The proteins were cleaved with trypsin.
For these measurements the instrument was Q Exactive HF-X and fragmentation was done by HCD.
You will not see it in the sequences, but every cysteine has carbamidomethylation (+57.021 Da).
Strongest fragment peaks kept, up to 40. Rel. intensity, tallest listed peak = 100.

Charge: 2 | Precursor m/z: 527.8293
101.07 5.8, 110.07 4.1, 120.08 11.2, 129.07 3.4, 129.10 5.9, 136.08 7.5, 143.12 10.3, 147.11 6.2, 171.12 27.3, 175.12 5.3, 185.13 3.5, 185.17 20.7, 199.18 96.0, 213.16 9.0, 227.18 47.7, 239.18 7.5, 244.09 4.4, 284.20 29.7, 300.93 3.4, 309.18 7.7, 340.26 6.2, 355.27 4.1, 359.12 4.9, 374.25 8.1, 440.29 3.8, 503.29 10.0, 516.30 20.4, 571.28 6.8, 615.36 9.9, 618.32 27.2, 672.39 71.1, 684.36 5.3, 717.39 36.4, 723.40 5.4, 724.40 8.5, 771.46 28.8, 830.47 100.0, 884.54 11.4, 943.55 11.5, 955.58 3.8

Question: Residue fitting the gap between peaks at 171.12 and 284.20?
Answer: gap=113.08; residue=leucine or isoleucine (L/I); residue mass=113.08

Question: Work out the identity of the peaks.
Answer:
175.12: y1
516.30: y5
615.36: y6
672.39: y7
771.46: y8
884.54: y9
955.58: y10
171.12: b2
284.20: b3
440.29: b5
143.12: a2

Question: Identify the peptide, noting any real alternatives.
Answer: VALVGVGNLGR, probability 0.99
Another precursor seems to contribute: IILVDENLK/2 at m/z 528.83, with y1 147.11, b2 227.18, b3 340.26, y3 374.25, y4 503.29, y5 618.32, y6 717.39, y7 830.47, y8 943.55